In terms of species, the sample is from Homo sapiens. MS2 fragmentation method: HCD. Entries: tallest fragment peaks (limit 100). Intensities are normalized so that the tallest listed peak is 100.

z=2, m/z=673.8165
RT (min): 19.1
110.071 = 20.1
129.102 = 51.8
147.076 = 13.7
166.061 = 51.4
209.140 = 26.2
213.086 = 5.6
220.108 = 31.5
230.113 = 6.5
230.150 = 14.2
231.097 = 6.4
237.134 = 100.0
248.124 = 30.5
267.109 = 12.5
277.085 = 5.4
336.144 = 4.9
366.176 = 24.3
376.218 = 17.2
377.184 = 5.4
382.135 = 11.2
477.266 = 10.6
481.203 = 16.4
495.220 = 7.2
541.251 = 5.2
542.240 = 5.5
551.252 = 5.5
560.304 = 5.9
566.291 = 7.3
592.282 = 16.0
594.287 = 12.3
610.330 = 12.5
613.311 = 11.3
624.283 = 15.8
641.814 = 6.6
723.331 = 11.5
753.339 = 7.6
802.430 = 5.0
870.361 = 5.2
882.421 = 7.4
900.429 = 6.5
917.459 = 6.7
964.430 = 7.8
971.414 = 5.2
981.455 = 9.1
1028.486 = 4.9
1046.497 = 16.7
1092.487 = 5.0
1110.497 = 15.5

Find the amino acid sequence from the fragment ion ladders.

With m/z 673.8165 and charge 2+, the precursor has a neutral mass of 1345.618 Da.

y ladder as read from the C-terminus, with water plus a proton (19.018) as the base:
y1 147.076: +128.058 = Q
y2 248.124: +101.048 = T
y3 376.218: +128.094 = K
y4 477.266: +101.048 = T
y6 753.339: +276.073 = tentatively E + M(+15.99), order unknown
y8 981.455: +228.116 = tentatively D + L/I, or E + V, order unknown
y9 1110.497: +129.042 = E
Difference between MH+ and the last y ion: 236.13 = tentatively H + V, order unknown

In the b series, reading runs from the N-terminus and begins at a proton (1.007):
b2 237.134: +236.127 = tentatively H + V, order unknown
b3 366.176: +129.042 = E
b4 481.203: +115.027 = D
b5 594.287: +113.084 = L/I
b6 723.331: +129.044 = E
b7 870.361: +147.030 = M(+15.99)
b8 971.414: +101.053 = T
Interval from the last b ion to the full peptide (MH+ less H2O): 357.20 = a gap of unknown composition

Sequence with mass gaps: [236.127]EDLEM[Oxidation]TKTQ. L is written for L/I.

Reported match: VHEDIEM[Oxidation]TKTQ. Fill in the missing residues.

Gap 236.127 -> VH (236.127)
Whole peptide: calculated 1345.618 Da, measured 1345.618.

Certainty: 0.99
Fragment ions:
147.076,y1
248.124,y2
376.218,y3
477.266,y4
753.339,y6
981.455,y8
1110.497,y9
624.283,y10²⁺
237.134,b2
366.176,b3
481.203,b4
594.287,b5
723.331,b6
870.361,b7
971.414,b8
230.113,y2-H2O
231.097,y2-NH3
560.304,y5-CH4SO
802.430,y7-CH4SO
917.459,y8-CH4SO
964.430,y8-NH3
1046.497,y9-CH4SO
1092.487,y9-H2O
592.282,y10-CH4SO²⁺
541.251,b9-H2O²⁺
209.140,a2
566.291,a5
641.814,prec-CH4SO²⁺
230.150,int TK
267.109,int HE
277.085,int EM[Oxidation]
377.184,int M[Oxidation]TK
382.135,int HED
495.220,int HEDI
110.071,immonium H